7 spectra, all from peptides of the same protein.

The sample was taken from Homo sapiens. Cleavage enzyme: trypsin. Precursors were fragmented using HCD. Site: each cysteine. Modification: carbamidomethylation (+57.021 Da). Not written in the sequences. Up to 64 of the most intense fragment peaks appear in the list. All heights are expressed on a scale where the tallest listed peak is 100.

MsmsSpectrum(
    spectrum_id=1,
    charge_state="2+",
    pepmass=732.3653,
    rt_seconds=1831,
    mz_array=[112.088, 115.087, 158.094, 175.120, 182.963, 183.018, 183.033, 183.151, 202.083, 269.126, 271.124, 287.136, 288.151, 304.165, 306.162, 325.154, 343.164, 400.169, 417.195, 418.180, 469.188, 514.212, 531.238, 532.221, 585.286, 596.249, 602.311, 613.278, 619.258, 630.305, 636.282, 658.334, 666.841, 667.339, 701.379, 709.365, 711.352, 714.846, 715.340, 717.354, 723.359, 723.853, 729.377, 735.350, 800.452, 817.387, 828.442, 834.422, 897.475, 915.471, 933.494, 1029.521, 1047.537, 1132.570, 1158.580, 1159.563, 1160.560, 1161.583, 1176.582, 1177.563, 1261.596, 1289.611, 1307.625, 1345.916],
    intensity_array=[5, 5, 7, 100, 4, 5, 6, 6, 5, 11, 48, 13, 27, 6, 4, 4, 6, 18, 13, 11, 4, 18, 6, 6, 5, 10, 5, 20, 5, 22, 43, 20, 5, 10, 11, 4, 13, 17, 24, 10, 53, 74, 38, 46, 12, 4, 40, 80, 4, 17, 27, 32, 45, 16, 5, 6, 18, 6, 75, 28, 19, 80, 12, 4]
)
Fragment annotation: 175.120 is y1, 304.165 is y2, 636.282 is y5, 735.350 is y6, 834.422 is y7, 933.494 is y8, 1047.537 is y9, 1176.582 is y10, 666.841 is y11^2, 288.151 is b2, 417.195 is b3, 531.238 is b4, 630.305 is b5, 729.377 is b6, 828.442 is b7, 915.471 is b8, 1029.521 is b9, 1160.560 is b10, 1289.611 is b11, 158.094 is y1-NH3, 287.136 is y2-NH3, 418.180 is y3-NH3, 532.221 is y4-NH3, 619.258 is y5-NH3, 817.387 is y7-NH3, 1158.580 is y10-H2O, 1159.563 is y10-NH3, 658.334 is y11-NH3^2, 271.124 is b2-NH3, 400.169 is b3-NH3, 514.212 is b4-NH3, 613.278 is b5-NH3, 897.475 is b8-H2O, 602.311 is a5, 701.379 is a6, 800.452 is a7, 1132.570 is a10, 723.359 is precursor-H2O^2, 723.853 is precursor-NH3^2, 202.083 is internal SN, 325.154 is internal ENV-H2O, 343.164 is internal ENV, 112.088 is Imm-R-NH3
Candidate sequences:
1. MRENVVVSNMER (confidence 99%)

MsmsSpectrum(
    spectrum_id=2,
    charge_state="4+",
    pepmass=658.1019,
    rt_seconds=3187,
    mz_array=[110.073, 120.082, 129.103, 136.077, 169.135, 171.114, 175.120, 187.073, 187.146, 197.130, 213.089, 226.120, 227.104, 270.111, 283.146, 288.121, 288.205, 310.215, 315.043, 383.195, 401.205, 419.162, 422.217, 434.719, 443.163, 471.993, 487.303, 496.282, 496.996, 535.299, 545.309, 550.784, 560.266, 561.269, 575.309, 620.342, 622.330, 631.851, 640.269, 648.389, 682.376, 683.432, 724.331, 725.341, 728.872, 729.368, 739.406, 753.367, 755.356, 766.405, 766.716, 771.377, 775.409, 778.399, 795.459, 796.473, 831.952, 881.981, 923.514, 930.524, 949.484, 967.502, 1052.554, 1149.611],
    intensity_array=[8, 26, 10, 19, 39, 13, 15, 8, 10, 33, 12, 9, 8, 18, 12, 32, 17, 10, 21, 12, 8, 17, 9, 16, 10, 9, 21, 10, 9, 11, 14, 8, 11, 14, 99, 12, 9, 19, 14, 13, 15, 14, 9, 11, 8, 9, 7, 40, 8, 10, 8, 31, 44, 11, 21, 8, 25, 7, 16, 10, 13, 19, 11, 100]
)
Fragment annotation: 175.120 is y1, 288.205 is y2, 545.309 is y4, 795.459 is y6, 923.514 is y7, 1052.554 is y8, 1149.611 is y9, 575.309 is y9^2, 631.851 is y10^2, 682.376 is y11^2, 775.409 is y13^2, 831.952 is y14^2, 620.342 is y16^3, 771.377 is b8, 967.502 is b10, 766.405 is y13-H2O^2, 753.367 is b8-H2O, 949.484 is b10-H2O, 169.135 is internal PV-CO, 171.114 is internal VA, 187.073 is internal GE, 197.130 is internal PV, 213.089 is internal PD, 227.104 is internal PE, 270.111 is internal PDG, 288.121 is internal GET, 310.215 is internal LPV, 401.205 is internal LGET, 496.282 is internal PVLGE, 110.073 is Imm-H
Candidate sequences:
1. MPDGSVALPVLGETLPEQHLQELR (confidence 99%)

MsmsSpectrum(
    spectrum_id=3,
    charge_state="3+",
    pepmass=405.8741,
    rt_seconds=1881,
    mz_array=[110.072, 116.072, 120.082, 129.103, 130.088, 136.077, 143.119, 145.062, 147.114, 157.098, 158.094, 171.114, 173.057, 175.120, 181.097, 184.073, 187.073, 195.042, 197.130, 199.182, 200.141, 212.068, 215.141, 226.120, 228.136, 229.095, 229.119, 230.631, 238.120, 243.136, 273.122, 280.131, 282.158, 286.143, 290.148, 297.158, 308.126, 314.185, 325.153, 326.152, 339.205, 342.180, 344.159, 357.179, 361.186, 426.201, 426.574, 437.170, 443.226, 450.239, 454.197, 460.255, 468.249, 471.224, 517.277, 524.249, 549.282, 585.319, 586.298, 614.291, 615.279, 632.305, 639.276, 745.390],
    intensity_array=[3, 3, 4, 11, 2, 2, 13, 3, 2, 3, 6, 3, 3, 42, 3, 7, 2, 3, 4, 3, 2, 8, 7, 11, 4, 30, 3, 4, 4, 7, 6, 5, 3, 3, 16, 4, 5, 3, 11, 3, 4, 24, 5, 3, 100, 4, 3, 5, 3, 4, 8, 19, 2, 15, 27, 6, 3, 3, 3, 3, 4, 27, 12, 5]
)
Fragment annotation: 175.120 is y1, 290.148 is y2, 361.186 is y3, 181.097 is y3^2, 460.255 is y4, 230.631 is y4^2, 517.277 is y5, 632.305 is y6, 745.390 is y7, 229.095 is b2, 342.180 is b3, 471.224 is b4, 158.094 is y1-NH3, 273.122 is y2-NH3, 344.159 is y3-NH3, 443.226 is y4-NH3, 614.291 is y6-H2O, 615.279 is y6-NH3, 212.068 is b2-NH3, 325.153 is b3-NH3, 454.197 is b4-NH3, 314.185 is a3, 129.103 is internal GV-CO, 143.119 is internal VA-CO, 145.062 is internal N(+0.98)G-CO, 157.098 is internal GV, 171.114 is internal VA, 173.057 is internal N(+0.98)G, 187.073 is internal AD, 200.141 is internal NL-CO, 215.141 is internal LE-CO, 228.136 is internal NL, 229.119 is internal IN(+0.98), 243.136 is internal LE, 286.143 is internal IN(+0.98)G, 357.179 is internal NLE
Candidate sequences:
1. NNLEIN(+0.98)GVADR (confidence 99%)

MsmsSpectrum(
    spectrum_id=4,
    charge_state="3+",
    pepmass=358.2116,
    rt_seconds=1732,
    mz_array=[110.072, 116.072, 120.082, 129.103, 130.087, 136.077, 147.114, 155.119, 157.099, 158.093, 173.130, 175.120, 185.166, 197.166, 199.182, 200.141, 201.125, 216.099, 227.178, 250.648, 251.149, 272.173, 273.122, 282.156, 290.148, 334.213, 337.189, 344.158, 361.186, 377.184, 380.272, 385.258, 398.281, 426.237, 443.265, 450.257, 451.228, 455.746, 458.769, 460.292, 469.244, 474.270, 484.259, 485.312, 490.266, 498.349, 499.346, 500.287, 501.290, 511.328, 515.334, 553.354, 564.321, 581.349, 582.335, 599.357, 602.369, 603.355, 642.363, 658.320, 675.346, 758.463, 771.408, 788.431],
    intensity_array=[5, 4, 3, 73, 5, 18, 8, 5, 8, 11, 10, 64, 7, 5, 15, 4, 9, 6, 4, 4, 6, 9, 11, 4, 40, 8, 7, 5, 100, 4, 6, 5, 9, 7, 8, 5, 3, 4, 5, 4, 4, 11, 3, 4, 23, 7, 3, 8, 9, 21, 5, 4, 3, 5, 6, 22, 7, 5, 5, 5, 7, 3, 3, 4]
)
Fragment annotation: 175.120 is y1, 290.148 is y2, 361.186 is y3, 474.270 is y4, 675.346 is y6, 788.431 is y7, 458.769 is y8^2, 157.099 is b1, 398.281 is b3, 485.312 is b4, 599.357 is b5, 158.093 is y1-NH3, 273.122 is y2-NH3, 344.158 is y3-NH3, 658.320 is y6-NH3, 771.408 is y7-NH3, 450.257 is y8-NH3^2, 380.272 is b3-H2O, 581.349 is b5-H2O, 582.335 is b5-NH3, 129.103 is a1, 173.130 is internal LS-CO, 201.125 is internal LS, 443.265 is internal KLSN
Candidate sequences:
1. (+43.01)-LKLSNIADR (confidence 99%)

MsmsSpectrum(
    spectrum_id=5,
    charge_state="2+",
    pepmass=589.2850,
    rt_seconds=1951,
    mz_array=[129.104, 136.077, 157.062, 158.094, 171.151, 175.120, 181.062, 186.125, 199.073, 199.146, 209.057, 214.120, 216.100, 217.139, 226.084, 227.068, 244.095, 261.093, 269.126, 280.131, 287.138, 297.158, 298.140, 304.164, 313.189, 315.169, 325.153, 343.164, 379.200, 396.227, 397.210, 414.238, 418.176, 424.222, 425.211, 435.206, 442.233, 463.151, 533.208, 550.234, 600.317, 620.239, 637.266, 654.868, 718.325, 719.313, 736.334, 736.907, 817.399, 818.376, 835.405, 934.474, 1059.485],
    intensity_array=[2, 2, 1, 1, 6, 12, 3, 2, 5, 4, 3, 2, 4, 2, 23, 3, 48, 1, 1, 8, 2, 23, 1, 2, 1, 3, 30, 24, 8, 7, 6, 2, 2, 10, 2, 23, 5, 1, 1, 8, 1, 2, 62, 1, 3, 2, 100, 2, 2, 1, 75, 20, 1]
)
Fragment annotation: 175.120 is y1, 304.164 is y2, 435.206 is y3, 550.234 is y4, 637.266 is y5, 736.334 is y6, 835.405 is y7, 934.474 is y8, 244.095 is b2, 343.164 is b3, 442.233 is b4, 158.094 is y1-NH3, 287.138 is y2-NH3, 418.176 is y3-NH3, 533.208 is y4-NH3, 620.239 is y5-NH3, 718.325 is y6-H2O, 719.313 is y6-NH3, 817.399 is y7-H2O, 818.376 is y7-NH3, 226.084 is b2-H2O, 227.068 is b2-NH3, 325.153 is b3-H2O, 424.222 is b4-H2O, 425.211 is b4-NH3, 216.100 is a2, 315.169 is a3, 414.238 is a4, 171.151 is internal VV-CO, 186.125 is internal NV-CO, 199.146 is internal VV, 214.120 is internal NV, 261.093 is internal ME, 313.189 is internal NVV, 463.151 is internal SN(+0.98)ME
Candidate sequences:
1. ENVVVSN(+0.98)MER (confidence 99%)

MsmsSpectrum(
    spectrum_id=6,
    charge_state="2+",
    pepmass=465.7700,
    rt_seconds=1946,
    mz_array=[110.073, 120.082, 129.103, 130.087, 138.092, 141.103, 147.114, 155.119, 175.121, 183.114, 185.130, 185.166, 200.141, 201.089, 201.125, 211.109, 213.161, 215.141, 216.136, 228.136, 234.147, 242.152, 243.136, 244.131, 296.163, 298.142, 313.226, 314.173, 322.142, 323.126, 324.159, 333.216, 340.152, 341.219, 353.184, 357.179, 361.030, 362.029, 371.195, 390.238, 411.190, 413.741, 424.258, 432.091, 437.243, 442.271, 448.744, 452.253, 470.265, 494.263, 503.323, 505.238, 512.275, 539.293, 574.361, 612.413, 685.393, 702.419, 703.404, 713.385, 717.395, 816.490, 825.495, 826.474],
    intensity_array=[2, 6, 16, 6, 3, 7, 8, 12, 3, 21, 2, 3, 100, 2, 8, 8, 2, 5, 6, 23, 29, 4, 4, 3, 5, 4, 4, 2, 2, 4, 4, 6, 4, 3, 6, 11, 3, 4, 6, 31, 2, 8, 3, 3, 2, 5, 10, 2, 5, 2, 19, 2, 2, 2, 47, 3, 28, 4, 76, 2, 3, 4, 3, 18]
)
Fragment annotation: 147.114 is y1, 234.147 is y2, 333.216 is y3, 390.238 is y4, 503.323 is y5, 574.361 is y6, 703.404 is y7, 816.490 is y8, 228.136 is b2, 357.179 is b3, 129.103 is y1-H2O, 130.087 is y1-NH3, 216.136 is y2-H2O, 685.393 is y7-H2O, 211.109 is b2-NH3, 340.152 is b3-NH3, 411.190 is b4-NH3, 200.141 is a2, 185.130 is internal AL, 201.089 is internal Q(+0.98)A, 215.141 is internal LQ(+0.98)-CO, 242.152 is internal ALG, 243.136 is internal LQ(+0.98), 244.131 is internal GVS, 314.173 is internal LQ(+0.98)A, 341.219 is internal ALGV, 371.195 is internal Q(+0.98)ALG
Candidate sequences:
1. NLQ(+0.98)ALGVSK (confidence 99%)

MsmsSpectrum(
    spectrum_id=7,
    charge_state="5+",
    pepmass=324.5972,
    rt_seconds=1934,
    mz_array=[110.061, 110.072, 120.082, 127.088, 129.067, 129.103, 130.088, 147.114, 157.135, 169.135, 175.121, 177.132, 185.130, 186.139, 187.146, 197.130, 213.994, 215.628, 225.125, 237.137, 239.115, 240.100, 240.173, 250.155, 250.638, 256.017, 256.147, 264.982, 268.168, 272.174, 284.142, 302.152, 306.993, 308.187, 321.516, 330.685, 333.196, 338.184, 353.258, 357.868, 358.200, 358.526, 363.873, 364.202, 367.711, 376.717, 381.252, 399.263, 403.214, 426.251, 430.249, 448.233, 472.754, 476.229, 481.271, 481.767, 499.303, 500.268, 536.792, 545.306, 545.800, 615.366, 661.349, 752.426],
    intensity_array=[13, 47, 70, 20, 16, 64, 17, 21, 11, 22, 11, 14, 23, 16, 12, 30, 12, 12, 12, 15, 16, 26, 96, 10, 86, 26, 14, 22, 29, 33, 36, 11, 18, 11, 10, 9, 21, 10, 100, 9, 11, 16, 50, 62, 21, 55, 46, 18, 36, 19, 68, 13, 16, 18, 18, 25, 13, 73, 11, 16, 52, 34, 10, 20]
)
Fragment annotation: 147.114 is y1, 333.196 is y2, 430.249 is y3, 215.628 is y3^2, 615.366 is y5, 308.187 is y5^2, 752.426 is y6, 376.717 is y6^2, 426.251 is y7^2, 185.130 is b2, 399.263 is b4, 129.103 is y1-H2O, 130.088 is y1-NH3, 481.767 is y8-NH3^2, 545.800 is y9-NH3^2, 268.168 is b3-H2O, 381.252 is b4-H2O, 157.135 is a2, 110.072 is Imm-H
Candidate sequences:
1. IATLLQQVHGKPWK (confidence 99%)

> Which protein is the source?
tRNA wybutosine-synthesizing protein 2 homolog (TRMT12, Q53H54).

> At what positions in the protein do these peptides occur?
MRENVVVSNMER (1-12), ENVVVSNMER (3-12), MPDGSVALPVLGETLPEQHLQELR (52-75), NNLEINGVADR (276-286), LKLSNIADR (297-305), NLQALGVSK (346-354), IATLLQQVHGKPWK (403-416).

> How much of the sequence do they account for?
79 of 448 residues (18%).